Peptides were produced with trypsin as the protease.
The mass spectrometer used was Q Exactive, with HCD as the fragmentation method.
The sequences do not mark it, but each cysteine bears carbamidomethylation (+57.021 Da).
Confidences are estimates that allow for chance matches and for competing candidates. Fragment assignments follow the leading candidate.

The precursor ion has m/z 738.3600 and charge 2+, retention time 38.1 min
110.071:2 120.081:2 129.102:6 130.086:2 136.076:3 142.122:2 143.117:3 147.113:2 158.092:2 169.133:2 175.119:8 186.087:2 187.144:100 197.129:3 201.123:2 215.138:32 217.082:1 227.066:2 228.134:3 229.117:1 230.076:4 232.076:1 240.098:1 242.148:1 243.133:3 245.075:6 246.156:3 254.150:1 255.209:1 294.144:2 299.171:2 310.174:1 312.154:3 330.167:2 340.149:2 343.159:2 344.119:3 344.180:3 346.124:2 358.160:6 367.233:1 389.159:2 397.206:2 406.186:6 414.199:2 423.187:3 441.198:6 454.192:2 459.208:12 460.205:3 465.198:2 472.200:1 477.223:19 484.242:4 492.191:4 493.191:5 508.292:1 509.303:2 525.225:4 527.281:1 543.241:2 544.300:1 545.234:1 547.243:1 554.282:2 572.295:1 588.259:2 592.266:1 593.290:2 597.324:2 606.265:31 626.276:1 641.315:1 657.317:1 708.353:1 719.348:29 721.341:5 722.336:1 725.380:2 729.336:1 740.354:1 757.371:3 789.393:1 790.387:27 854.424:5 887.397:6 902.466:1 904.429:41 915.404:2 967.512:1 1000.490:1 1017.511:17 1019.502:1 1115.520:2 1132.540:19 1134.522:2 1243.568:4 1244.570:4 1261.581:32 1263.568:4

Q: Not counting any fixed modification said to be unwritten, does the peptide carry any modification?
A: Modifications to report: none.

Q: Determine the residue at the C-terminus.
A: The residue is arginine (R).

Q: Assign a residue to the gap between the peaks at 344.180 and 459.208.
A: The gap is 115.028, which matches aspartate (D), residue mass 115.027.

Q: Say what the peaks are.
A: 175.12 [y1 +R], 246.16 [y2 +A], 406.19 [y3 +C], 477.22 [y4 +A], 606.27 [y5 +E], 719.35 [y6 +I], 790.39 [y7 +A], 904.43 [y8 +N], 1017.51 [y9 +L], 1132.54 [y10 +D], 1261.58 [y11 +E], 215.14 [b2 +TI], 344.18 [b3 +E], 459.21 [b4 +D], 572.30 [b5 +L], 757.37 [b7 +NA], 158.09 [y1-NH3], 389.16 [y3-NH3], 588.26 [y5-H2O], 887.40 [y8-NH3], 1000.49 [y9-NH3], 1115.52 [y10-NH3], 1243.57 [y11-H2O], 197.13 [b2-H2O], 441.20 [b4-H2O], 554.28 [b5-H2O], 187.14 [a2], 544.30 [a5], 186.09 [internal NA], 201.12 [internal DL-CO], 217.08 [internal ED-CO], 227.07 [internal ED-H2O], 228.13 [internal LN], 229.12 [internal DL], 232.08 [internal AC], 243.13 [internal IE], 245.08 [internal ED], 299.17 [internal LNA], 340.15 [internal IED-H2O], 343.16 [internal DLN], 358.16 [internal IED], 414.20 [internal DLNA], 472.20 [internal EDLN], 1244.57 [y11-H2O iso1]

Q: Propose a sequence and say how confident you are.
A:
1. TIEDLNAIEACAR (very strong)

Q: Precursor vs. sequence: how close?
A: With a calculated m/z of 738.3616, the error comes to -2.1 ppm.

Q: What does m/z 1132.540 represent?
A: mz=1132.540; ion=y10; description=the last 10 residues (DLNAIEACAR), charge 1+

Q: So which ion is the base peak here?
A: m/z: 187.144 | Ion: a2 | Description: the first 2 residues (TI), charge 1+, minus CO

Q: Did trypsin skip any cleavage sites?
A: Missed sites: 0.